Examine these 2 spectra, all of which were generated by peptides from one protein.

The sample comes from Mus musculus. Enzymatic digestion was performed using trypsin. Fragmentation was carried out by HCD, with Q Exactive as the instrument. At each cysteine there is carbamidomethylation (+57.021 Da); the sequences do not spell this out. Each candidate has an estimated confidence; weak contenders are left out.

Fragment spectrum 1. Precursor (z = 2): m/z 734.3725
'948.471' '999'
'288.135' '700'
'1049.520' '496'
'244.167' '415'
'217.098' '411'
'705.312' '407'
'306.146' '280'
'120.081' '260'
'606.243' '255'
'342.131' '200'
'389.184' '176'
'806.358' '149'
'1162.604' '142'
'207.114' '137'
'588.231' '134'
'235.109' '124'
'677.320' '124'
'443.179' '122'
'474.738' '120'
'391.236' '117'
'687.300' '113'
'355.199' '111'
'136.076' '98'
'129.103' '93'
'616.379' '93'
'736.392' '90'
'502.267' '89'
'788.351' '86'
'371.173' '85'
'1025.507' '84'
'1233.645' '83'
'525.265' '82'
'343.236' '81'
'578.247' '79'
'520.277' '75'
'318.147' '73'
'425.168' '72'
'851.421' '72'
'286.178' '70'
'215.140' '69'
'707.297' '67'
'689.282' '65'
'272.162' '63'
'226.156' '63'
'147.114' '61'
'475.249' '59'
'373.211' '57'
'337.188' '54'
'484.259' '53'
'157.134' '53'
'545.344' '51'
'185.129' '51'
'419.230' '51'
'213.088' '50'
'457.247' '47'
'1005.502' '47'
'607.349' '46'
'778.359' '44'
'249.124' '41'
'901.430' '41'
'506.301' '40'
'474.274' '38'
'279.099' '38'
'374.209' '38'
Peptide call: FSALTPDETYVPK
Reliability: 99%
What each peak is: {"F immonium": 120.081, "y1-H2O": 129.103, "Y immonium": 136.076, "y1": 147.114, "AL-CO internal": 157.134, "AL internal": 185.129, "a2": 207.114, "PD internal": 213.088, "LT internal": 215.140, "b2-H2O": 217.098, "y2-H2O": 226.156, "b2": 235.109, "y2": 244.167, "SAL internal": 272.162, "ALT internal": 286.178, "b3-H2O": 288.135, "b3": 306.146, "PDE internal": 342.131, "y3": 343.236, "SALT internal": 373.211, "a4": 391.236, "b4": 419.230, "TPDE internal": 443.179, "y8²⁺": 474.738, "b5-H2O": 502.267, "y4": 506.301, "b5": 520.277, "y9²⁺": 525.265, "PDETY internal": 606.243, "y5": 607.349, "PDETYV internal": 705.312, "y6": 736.392, "y7": 851.421, "y8": 948.471, "y9": 1049.520, "y10": 1162.604, "y11": 1233.645}

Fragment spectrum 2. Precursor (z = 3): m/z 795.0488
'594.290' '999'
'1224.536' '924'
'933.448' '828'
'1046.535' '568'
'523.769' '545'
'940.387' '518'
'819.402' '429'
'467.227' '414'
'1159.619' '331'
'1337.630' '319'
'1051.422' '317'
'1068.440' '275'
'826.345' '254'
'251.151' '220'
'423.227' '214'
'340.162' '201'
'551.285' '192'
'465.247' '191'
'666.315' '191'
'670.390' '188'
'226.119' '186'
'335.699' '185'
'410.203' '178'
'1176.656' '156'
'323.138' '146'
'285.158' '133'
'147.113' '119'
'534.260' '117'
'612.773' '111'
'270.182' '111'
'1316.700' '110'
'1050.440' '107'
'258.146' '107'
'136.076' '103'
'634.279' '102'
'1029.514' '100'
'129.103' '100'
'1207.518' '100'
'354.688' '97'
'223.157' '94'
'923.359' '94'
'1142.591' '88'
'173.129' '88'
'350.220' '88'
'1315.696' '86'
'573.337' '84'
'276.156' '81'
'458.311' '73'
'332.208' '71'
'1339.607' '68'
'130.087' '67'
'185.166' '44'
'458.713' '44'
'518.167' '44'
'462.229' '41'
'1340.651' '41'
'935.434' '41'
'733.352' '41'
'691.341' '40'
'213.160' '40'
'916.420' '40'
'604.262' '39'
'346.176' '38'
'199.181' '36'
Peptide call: HLVDEPQNLIK[Formyl]QNCDQFEK
Reliability: 90%
What each peak is: {"y1-H2O": 129.103, "y1-NH3": 130.087, "y1": 147.113, "LV-CO internal": 185.166, "LV internal": 213.160, "a2": 223.157, "PQ internal": 226.119, "b2": 251.151, "y2-H2O": 258.146, "IK[Formyl] internal": 270.182, "y2": 276.156, "K[Formyl]Q internal": 285.158, "b3-H2O": 332.208, "PQN internal": 340.162, "b6²⁺": 346.176, "b3": 350.220, "b7²⁺": 410.203, "y3": 423.227, "b8-NH3²⁺": 458.713, "b4": 465.247, "b8²⁺": 467.227, "QNCD internal": 518.167, "b9²⁺": 523.769, "y4-NH3": 534.260, "y4": 551.285, "b5": 594.290, "y9-NH3²⁺": 604.262, "y9²⁺": 612.773, "y5": 666.315, "b6": 691.341, "b7": 819.402, "y6": 826.345, "b8-NH3": 916.420, "y7-NH3": 923.359, "b8": 933.448, "y7": 940.387, "b9-NH3": 1029.514, "b9": 1046.535, "y8-H2O": 1050.440, "y8-NH3": 1051.422, "y8": 1068.440, "b10-NH3": 1142.591, "b10": 1159.619, "y9-NH3": 1207.518, "y9": 1224.536, "b11": 1315.696, "b11 isotope": 1316.700, "y10": 1337.630}

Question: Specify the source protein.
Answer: Albumin (ALB, P02769, Bos taurus).

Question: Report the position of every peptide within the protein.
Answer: HLVDEPQNLIKQNCDQFEK (402-420), FSALTPDETYVPK (511-523).

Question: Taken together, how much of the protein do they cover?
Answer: Coverage by residue: 32 of 607 (5%).